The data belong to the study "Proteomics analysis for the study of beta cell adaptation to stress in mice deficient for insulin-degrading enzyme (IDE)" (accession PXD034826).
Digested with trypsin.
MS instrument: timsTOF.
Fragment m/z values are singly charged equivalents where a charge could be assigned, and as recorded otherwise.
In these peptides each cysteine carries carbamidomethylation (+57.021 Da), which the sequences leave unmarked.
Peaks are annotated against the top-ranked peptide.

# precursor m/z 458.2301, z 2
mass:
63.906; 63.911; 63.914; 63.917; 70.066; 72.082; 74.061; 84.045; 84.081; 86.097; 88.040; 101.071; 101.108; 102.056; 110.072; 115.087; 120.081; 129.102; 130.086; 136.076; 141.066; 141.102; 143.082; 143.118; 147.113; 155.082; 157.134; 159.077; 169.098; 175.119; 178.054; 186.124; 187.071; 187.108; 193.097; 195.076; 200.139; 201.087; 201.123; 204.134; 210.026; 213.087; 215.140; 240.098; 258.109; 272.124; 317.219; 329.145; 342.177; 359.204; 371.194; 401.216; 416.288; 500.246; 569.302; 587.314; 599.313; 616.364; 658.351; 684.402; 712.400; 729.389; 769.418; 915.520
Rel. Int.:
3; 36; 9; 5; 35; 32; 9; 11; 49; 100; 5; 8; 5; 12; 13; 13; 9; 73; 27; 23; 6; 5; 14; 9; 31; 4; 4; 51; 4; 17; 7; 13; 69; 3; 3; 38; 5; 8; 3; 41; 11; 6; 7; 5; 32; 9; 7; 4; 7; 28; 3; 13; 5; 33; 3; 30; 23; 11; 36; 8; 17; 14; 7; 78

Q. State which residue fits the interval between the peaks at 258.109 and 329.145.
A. Gap: 71.036 | Match: alanine (A) | Residue mass: 71.037

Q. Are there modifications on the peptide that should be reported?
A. Negative.

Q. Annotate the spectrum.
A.
175.12 y(1)
359.20 y(3)
587.31 y(5)
658.35 y(6)
729.39 y(7)
187.07 b(2)
258.11 b(3)
329.15 b(4)
342.18 y(3)-NH3
569.30 y(5)-H2O
240.10 b(3)-H2O
88.04 a(1)
159.08 a(2)
272.12 int(AAE)
371.19 int(AAEV)
70.07 Imm-P
72.08 Imm-V
84.05 Imm-E-H2O
102.06 Imm-E

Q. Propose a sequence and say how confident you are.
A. DAAAEVPSR (firm)

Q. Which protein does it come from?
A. Chromogranin-A (Chga, P26339), residues 139 to 147.

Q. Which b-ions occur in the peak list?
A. b2, b3 and b4.